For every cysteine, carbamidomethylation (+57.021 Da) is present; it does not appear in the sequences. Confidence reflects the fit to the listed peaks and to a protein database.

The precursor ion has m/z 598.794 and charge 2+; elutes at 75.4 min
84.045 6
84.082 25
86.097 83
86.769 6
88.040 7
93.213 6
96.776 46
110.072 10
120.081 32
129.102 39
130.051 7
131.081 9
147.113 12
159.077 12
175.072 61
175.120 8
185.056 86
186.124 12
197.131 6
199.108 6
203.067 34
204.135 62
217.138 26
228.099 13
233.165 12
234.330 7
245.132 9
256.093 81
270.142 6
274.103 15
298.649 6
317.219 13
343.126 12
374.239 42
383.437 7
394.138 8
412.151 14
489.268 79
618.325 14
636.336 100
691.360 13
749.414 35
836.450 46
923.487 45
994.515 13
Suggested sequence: DSASSIFN(+0.98)GIGK
Reliability: 0.99
Mods: deamidation on N8
Explained intensity: 80%
Protein match: Iron-sulfur cluster assembly protein SufD (sufD, O32165)
Location: 325-336
Organism: Bacillus subtilis
Neutral mass: 1195.573 Da
Peak labels: imm K-NH3 (84.082), imm L/I (86.097), a1 (88.040), imm F (120.081), y1-H2O (129.102), int. SA-CO (131.081), y1 (147.113), int. SA (159.077), a2 (175.072), b2-H2O (185.056), y2-H2O (186.124), b2 (203.067), y2 (204.135), b3-H2O (256.093), b3 (274.103), y3 (317.219), b4-H2O (343.126), y4 (374.239), y5 (489.268), y6 (636.336), y7 (749.414), y8 (836.450), y9 (923.487), y10 (994.515)

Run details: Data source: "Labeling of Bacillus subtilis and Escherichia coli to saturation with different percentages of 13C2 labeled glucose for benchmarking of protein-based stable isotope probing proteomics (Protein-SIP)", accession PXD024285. Species in the dataset: Escherichia coli and Bacillus subtilis subsp. subtilis 6051-HGW. Conditions of this sample: strain: ATCC 6051; material: cells; medium: Bacillus minimal medium with glucose; treatment: glucose-2-13C labeling; dose: 0% 13C2 glucose (natural abundance). Digestion enzyme: trypsin. The instrument was Q Exactive Plus, and the fragmentation method was HCD.